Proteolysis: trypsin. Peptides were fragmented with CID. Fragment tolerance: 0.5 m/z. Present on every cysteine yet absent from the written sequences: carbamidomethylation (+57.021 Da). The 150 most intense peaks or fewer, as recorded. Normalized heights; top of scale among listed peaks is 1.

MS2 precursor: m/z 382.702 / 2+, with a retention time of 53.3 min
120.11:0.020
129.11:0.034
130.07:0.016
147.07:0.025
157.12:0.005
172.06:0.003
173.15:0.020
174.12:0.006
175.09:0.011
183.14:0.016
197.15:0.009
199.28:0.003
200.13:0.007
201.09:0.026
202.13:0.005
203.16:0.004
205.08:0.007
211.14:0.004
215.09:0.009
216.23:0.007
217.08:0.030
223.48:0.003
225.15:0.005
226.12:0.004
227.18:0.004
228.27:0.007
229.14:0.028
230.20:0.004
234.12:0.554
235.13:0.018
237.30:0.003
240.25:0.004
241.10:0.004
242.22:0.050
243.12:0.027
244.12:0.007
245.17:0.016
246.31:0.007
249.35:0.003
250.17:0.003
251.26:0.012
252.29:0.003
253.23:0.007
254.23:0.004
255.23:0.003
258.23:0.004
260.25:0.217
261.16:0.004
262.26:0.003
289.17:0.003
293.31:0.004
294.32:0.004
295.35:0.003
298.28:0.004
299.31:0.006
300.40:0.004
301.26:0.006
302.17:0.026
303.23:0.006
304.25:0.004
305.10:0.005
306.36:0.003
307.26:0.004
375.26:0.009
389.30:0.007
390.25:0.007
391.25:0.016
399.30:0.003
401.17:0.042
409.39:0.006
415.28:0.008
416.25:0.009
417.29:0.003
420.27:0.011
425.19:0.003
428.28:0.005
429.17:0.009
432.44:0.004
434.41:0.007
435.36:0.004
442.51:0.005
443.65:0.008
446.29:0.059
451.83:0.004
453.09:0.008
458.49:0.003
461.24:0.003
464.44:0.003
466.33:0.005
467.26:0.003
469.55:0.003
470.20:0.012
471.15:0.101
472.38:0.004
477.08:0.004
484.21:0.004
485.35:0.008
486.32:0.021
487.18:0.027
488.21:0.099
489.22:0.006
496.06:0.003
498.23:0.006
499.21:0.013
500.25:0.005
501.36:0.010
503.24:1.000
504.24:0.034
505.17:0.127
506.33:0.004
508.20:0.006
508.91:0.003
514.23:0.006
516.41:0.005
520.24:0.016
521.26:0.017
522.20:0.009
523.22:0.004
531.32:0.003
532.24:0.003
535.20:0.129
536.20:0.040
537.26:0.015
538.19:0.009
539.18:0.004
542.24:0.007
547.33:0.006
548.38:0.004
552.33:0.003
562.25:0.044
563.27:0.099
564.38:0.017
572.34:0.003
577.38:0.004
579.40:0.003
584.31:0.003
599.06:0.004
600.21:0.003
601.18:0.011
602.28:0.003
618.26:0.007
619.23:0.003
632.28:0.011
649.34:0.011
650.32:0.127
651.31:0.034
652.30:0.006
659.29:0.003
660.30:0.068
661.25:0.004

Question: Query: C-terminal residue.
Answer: Lysine (K).

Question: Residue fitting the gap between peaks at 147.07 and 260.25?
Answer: Between the peaks lies a gap of 113.18, matching leucine or isoleucine (L/I), for which the residue mass is 113.08.

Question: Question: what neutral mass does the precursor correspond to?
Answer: The expression (m/z − 1.00728) × 2 evaluates to 763.389 Da.

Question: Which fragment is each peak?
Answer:
147.07	y1 +K
260.25	y2 +L
446.29	y4 +AD
503.24	y5 +G
650.32	y6 +F
505.17	b5
129.11	y1-H2O
242.22	y2-H2O
486.32	y5-NH3
302.17	b3-NH3
487.18	b5-H2O
488.21	b5-NH3
234.12	a2
120.11	imm(F)
489.22	b5-NH3 isotope
504.24	y5 isotope
506.33	b5 isotope
651.31	y6 isotope

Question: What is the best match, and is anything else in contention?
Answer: NFGADLK (0.99)

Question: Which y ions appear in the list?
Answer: y1, y2, y4, y5 and y6.

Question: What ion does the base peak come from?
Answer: Peak at m/z 503.24, assigned y5: the last 5 residues (GADLK), charge 1+.

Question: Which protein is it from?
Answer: Nitrite reductase (B9G79_08160, A0A1Z3N7X5, Bdellovibrio bacteriovorus), residues 49 to 55.